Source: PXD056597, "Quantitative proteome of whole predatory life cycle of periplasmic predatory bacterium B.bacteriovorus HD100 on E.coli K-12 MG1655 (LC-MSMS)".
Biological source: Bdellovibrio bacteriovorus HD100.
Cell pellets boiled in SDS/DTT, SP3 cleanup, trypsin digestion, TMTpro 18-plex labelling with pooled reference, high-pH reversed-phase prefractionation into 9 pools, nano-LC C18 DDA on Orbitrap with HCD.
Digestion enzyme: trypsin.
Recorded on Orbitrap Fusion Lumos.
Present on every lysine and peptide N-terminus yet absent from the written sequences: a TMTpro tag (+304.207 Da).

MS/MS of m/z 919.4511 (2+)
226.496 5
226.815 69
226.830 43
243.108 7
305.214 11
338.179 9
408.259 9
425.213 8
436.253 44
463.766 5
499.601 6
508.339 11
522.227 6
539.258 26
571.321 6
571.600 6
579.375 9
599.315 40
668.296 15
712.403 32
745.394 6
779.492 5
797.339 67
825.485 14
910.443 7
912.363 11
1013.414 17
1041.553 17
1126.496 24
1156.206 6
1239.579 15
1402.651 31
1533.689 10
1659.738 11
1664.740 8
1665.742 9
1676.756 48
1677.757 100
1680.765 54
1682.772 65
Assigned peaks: intact tag = 305.214; y2 = 338.179; a1 = 408.259; y3 = 425.213; b1 = 436.253; y4-NH3 = 522.227; y4 = 539.258; a2 = 571.321; b2 = 599.315; y5 = 668.296; b3 = 712.403; y6 = 797.339; b4 = 825.485; parent-H2O 2+ = 910.443; y7 = 912.363; y8 = 1013.414; b6 = 1041.553; y9 = 1126.496; y10 = 1239.579; y11 = 1402.651
Assignment: MYILTDEENSYR
How sure: 0.99
Competing matches: none
Elemental formula: C74[13C]7H125N17[15N]2O27S | Monoisotopic mass: 1836.8889 Da | Precursor mass error: -0.7 ppm | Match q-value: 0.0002 | Protein's organism: Bdellovibrio bacteriovorus